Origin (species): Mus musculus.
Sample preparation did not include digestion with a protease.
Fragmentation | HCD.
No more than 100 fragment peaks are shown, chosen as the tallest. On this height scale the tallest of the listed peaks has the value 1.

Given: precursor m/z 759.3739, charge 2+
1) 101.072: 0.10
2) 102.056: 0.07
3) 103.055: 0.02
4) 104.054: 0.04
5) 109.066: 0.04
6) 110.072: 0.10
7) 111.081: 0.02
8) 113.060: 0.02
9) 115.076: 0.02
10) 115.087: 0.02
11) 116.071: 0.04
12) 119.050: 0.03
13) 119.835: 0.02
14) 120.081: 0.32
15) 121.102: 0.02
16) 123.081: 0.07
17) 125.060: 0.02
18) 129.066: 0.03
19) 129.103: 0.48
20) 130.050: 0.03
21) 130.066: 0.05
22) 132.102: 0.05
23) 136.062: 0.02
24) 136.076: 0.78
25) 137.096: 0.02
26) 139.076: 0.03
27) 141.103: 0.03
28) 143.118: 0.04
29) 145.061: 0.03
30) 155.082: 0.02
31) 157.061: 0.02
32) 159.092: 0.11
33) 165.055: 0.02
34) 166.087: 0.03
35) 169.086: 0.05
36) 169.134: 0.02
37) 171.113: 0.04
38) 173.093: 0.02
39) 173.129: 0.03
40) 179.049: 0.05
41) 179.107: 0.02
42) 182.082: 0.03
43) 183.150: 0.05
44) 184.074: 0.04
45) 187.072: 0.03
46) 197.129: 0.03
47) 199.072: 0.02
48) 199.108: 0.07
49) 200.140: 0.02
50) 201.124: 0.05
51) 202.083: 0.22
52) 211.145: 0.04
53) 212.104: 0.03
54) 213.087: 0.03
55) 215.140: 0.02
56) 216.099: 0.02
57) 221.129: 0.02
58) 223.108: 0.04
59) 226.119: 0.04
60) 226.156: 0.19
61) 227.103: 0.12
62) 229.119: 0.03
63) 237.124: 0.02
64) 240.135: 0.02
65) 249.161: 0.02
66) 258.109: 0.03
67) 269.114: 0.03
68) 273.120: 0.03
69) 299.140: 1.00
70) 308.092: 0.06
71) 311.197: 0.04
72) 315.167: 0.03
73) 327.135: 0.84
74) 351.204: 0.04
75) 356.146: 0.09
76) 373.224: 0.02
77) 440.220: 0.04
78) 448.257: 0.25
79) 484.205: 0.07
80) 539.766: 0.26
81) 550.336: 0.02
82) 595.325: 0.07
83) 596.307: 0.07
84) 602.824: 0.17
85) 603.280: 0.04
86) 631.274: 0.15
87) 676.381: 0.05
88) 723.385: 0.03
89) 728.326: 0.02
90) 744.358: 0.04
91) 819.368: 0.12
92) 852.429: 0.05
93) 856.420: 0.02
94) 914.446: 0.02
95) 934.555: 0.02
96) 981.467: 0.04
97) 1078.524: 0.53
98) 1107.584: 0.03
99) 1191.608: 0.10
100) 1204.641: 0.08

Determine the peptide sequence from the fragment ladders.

The precursor ion (m/z 759.3739, charge 2+) has a neutral mass of 1516.733 Da.

The y ions, taken from the C-terminus, build up from water plus a proton (19.018):
y1 166.087: +147.069 = F
y2 223.108: +57.021 = G
y3 351.204: +128.096 = K
y4 448.257: +97.053 = P
y5 595.325: +147.068 = F
y6 723.385: +128.060 = Q
y7 852.429: +129.044 = E
y8 981.467: +129.038 = E
y9 1078.524: +97.057 = P
y10 1191.608: +113.084 = L/I
Subtracting the last y ion from MH+: 326.13 = maybe Y + Y

With a proton (1.007) as the starting point, the b ladder from the N-terminus reads:
b2 327.135: +326.128 = maybe Y + Y
b3 440.220: +113.085 = L/I

Result: [326.128]LPEEQFPKGF, incomplete where a mass is shown. L stands for leucine or isoleucine, which have the same mass.

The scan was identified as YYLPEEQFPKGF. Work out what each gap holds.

- YY: calculated 326.127, observed 326.128
The whole peptide comes to 1516.724 Da, against 1516.733 measured.

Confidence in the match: 99%
Marked peaks:
- Q immonium, 101.072
- E immonium, 102.056
- F immonium, 120.081
- Y immonium, 136.076
- y1, 166.087
- int(LP-CO), 183.150
- int(PE-CO), 199.108
- int(LP), 211.145
- y2, 223.108
- int(PK), 226.156
- int(PE), 227.103
- int(EQ), 258.109
- a2, 299.140
- b2, 327.135
- y3, 351.204
- int(PEE), 356.146
- int(FPK), 373.224
- b3, 440.220
- y4, 448.257
- int(PEEQ), 484.205
- y9++, 539.766
- y5, 595.325
- y10++, 596.307
- int(PEEQF), 631.274
- y6, 723.385
- int(PEEQFP), 728.326
- y7, 852.429
- y8, 981.467
- y9, 1078.524
- y10, 1191.608